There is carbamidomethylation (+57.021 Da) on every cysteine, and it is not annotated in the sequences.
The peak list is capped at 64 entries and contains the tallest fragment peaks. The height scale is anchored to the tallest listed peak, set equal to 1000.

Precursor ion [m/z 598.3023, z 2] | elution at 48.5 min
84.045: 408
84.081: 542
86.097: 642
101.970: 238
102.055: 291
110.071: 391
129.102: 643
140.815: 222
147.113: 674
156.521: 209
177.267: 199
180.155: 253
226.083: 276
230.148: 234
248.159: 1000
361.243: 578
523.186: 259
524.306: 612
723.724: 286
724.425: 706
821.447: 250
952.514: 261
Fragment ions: 147.113 [y1 +K] | 248.159 [y2 +T] | 361.243 [y3 +L] | 524.306 [y4 +Y] | 724.425 [y6 +SL] | 952.514 [y8 +NN] | 129.102 [y1-H2O] | 230.148 [y2-H2O] | 821.447 [y7-NH3] | 226.083 [b2-H2O] | 102.055 [a1] | 84.045 [E-H2O immonium] | 84.081 [K-NH3 immonium] | 86.097 [L/I immonium]
Plausible peptides: {"ENNNSLYLTK": "99%"}
Molecular formula: C51H82N14O19
Precursor mass error: +1.7 ppm
Bonds covered: 6 of 9
From protein: Morphogenetic spore protein (Stage VI sporulation) (BATR1942_11825, A0ABN3ZAX3)
Residues: 787-796
Species: Bacillus atrophaeus
Order taken from the database: E1-N2, S5-L6

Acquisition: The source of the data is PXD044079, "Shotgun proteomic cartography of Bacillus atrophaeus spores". Sample species: Bacillus atrophaeus ATCC 9372. Conditions of this sample: strain: ATCC 9372; material: spores; extract: SDS-PAGE single band, trypsin digest. Proteolytic enzyme: trypsin. Instrument for these spectra: Q Exactive HF.